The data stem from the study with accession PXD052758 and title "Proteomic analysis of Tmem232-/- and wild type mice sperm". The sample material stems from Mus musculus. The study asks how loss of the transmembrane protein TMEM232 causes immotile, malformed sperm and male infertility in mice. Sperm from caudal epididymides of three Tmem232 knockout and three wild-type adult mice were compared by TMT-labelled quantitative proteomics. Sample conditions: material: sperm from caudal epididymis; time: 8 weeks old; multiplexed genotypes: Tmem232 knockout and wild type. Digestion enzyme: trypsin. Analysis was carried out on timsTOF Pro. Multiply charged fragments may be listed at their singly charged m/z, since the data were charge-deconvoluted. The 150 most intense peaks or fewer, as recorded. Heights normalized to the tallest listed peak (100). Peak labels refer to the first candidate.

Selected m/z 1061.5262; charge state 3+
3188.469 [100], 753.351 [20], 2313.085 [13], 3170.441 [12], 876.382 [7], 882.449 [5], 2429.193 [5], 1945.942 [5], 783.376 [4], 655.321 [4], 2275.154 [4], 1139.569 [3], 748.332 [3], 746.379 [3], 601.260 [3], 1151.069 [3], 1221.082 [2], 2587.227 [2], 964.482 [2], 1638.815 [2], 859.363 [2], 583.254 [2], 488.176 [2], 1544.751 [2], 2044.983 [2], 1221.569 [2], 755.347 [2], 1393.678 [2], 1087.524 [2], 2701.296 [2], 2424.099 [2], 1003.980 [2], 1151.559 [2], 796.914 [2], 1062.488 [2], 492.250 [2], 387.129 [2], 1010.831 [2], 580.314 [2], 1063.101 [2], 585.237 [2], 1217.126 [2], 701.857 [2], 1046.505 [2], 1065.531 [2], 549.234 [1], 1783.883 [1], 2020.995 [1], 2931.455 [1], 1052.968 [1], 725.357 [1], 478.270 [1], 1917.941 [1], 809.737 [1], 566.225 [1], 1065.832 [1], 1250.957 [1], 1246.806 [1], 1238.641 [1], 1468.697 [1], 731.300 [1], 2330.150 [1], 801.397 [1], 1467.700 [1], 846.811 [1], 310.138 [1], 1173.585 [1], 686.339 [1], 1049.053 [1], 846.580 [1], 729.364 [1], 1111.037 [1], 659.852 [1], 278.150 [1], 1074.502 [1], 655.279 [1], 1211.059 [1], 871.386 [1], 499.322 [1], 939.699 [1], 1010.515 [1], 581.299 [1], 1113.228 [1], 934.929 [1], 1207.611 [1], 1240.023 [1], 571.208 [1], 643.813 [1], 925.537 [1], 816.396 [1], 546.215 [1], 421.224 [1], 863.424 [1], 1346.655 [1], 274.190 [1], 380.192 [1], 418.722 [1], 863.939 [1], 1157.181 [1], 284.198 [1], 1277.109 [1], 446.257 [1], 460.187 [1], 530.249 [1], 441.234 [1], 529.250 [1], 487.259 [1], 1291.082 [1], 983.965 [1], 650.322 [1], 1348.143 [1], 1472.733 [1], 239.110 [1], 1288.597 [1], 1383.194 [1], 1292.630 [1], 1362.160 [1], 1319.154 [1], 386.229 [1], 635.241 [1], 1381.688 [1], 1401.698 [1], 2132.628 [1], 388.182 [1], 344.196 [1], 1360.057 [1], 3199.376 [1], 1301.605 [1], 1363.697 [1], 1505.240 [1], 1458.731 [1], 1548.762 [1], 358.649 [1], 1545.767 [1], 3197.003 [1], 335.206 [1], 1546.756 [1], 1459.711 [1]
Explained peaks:
b2+ 239.11
y2+ 274.19
y3+ 421.22
y4+ 492.25
b5-NH3+ 566.23
b11-H2O++ 580.31
b5+ 583.25
y5+ 655.32
a7+ 725.36
y12++ 729.36
b14++ 746.38
b7+ 753.35
y6+ 783.38
b16++ 863.42
y7+ 882.45
b18-H2O++ 964.48
y8+ 1010.52
b21++ 1151.07
b25++ 1381.69
y26++ 1472.73
y13+ 1544.75
y13+ 13C 1545.77
b15+ 1638.82
a18+ 1917.94
b18+ 1945.94
b19+ 2044.98
Peptide candidates:
1. THTQDAVPLTLGQEFSGYVQQVQYAM(ox)VR - 90%
Modified residues: oxidation on M26
Elemental formula: C140H216N38O45S
Error: +2.0 ppm
Intensity explained: 21%
Bond coverage: 15 of 27
Protein: Fumarate hydratase, mitochondrial (Fh, P97807)
Precursor neutral mass: 3181.557 Da